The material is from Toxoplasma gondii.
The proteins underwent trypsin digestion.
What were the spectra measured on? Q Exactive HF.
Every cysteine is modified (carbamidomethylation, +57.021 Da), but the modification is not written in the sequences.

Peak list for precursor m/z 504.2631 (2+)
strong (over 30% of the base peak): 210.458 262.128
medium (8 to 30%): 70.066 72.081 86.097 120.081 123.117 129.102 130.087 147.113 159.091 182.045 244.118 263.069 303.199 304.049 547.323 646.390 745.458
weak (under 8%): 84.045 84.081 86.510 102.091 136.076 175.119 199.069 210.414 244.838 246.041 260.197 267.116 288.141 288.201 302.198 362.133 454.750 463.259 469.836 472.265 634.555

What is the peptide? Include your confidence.
DM[Oxidation]VVTWLK
Confidence in the match: almost certain

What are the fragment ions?
147.113: y1, 260.197: y2, 547.323: y4, 646.390: y5, 745.458: y6, 263.069: b2, 362.133: b3, 129.102: y1-H2O, 130.087: y1-NH3, 199.069: b2-CH4SO, 472.265: precursor-CH4SO++, 72.081: imm(V), 84.081: imm(K-NH3), 86.097: imm(L/I), 159.091: imm(W)

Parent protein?
leucine--tRNA ligase (TGME49_292080, S8GI40), residues 1020 to 1027.